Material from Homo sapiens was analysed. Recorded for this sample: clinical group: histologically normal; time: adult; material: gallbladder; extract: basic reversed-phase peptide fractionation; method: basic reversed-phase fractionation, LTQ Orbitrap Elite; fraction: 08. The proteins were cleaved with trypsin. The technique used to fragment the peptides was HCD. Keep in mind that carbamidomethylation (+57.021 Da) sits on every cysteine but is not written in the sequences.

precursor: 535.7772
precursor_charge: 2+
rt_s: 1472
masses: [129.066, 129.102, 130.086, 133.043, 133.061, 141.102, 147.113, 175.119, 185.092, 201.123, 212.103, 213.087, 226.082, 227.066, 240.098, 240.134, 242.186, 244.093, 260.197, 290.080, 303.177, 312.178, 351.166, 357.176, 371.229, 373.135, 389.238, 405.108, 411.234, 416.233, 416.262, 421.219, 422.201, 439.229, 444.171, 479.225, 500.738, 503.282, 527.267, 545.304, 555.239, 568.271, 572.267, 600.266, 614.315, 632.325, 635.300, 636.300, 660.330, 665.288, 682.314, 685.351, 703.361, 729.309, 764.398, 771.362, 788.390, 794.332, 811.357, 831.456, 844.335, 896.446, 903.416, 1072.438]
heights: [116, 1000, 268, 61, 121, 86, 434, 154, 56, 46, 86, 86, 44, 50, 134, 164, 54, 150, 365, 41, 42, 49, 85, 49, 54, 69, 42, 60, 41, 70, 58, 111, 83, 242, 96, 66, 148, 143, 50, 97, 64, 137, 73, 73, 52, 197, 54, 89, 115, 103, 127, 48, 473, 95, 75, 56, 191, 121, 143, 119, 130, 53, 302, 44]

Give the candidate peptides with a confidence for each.
#1 [Gln->pyro-Glu]-QQKAENELK [near certain]

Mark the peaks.
129.102 is y1-H2O | 703.361 is y6 | 147.113 is y1 | 260.197 is y2 | 130.086 is y1-NH3 | 439.229 is b4 | 632.325 is y5 | 244.093 is EN internal | 503.282 is y4 | 811.357 is b7 | 568.271 is b5 | 240.098 is b2 | 682.314 is b6 | 794.332 is b7-NH3 | 831.456 is y7 | 421.219 is b4-H2O | 665.288 is b6-NH3 | 444.171 is AENE internal | 212.103 is a2 | 351.166 is b3-NH3 | 422.201 is b4-NH3 | 416.233 is y7^2+ | 373.135 is ENE internal | 242.186 is y2-H2O | 371.229 is y3-H2O | 614.315 is y5-H2O | 527.267 is p-NH3^2+ | 357.176 is NEL internal | 685.351 is y6-H2O | 226.082 is EN-H2O internal | 389.238 is y3 | 411.234 is a4

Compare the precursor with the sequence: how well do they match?
The error is -0.5 ppm relative to the theoretical m/z of 535.7775.

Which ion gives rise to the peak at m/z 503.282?
m/z 503.282 is assigned as y4, that is, the last 4 residues (NELK), charge 1+.